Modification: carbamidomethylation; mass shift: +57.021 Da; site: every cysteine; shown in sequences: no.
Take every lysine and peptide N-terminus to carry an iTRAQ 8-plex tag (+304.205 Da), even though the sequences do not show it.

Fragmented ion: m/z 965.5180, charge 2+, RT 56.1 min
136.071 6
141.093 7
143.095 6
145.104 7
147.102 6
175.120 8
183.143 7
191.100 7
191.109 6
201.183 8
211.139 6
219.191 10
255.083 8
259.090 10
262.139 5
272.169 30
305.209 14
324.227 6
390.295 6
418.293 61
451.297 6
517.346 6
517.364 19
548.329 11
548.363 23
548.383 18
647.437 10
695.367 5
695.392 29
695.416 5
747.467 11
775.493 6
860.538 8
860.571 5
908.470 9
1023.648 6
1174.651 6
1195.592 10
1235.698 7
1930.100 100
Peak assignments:
ion	m/z
y1 +R	175.120
y4 +PIY	548.329
y5 +F	695.392
b1 +I	418.293
b4 +LSE	747.467
b5 +L	860.538
b8 +YPD	1235.698
a1	390.295
Suggested sequence: ILSELYPDFPIYR
Posterior probability: 0.99
Next best: n/a
Monoisotopic mass: 1929.0555 Da; Precursor neutral mass: 1929.021 Da

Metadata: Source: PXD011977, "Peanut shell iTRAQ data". Species of origin: Arachis hypogaea. The sample: run type: fraction series; material: shell; extract: high-pH reversed-phase peptide fraction; itraq channels: mixed treatment conditions. Protease: trypsin. For these measurements the instrument was TripleTOF 5600.